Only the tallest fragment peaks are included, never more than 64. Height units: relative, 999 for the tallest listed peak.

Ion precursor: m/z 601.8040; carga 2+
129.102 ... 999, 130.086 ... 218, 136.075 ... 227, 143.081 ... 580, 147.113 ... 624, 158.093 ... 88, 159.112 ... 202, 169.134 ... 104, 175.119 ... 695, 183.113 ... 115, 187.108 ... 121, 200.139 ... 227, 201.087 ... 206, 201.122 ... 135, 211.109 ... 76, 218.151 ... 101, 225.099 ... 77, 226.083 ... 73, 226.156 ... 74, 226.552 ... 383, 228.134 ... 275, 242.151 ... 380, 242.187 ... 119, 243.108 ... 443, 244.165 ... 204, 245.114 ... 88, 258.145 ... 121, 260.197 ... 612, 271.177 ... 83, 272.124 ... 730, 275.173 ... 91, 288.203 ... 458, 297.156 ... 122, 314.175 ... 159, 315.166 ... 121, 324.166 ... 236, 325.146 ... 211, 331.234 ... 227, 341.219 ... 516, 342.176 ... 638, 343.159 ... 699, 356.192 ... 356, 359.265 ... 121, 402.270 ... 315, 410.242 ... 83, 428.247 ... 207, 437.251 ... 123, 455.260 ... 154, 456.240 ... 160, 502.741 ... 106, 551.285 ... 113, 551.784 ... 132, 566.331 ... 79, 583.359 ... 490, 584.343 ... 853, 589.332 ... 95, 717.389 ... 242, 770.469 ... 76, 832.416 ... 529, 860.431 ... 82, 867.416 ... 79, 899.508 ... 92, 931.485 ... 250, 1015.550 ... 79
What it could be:
* AAEVDGANSLQK (confident)
Calculated monoisotopic mass: 1201.5939 Da | Precursor mass error: -0.4 ppm | From protein: Carbohydrate ABC transporter membrane protein 1, CUT1 family (Ferpe_0194, H9UA02) | Residues: 335-346 | Termini: one end was not made by the enzyme | Residues whose order the peaks leave open: G6-A7, N8-L10
Ion assignments: 129.102: y1-18, 130.086: y1-17, 143.081: b2, 147.113: y1, 243.108: GAN internal, 258.145: y2-17, 272.124: b3, 275.173: y2, 297.156: NSL-18 internal, 315.166: NSL internal, 343.159: VDGA internal, 589.332: y5, 717.389: y7, 832.416: y8, 931.485: y9

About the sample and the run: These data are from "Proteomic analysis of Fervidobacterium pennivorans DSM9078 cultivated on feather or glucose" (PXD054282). The sample is from Fervidobacterium pennivorans DSM 9078. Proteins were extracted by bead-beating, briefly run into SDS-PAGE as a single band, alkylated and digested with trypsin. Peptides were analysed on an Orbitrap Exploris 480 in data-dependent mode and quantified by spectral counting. Digestion: trypsin. For these measurements the instrument was Orbitrap Exploris 480.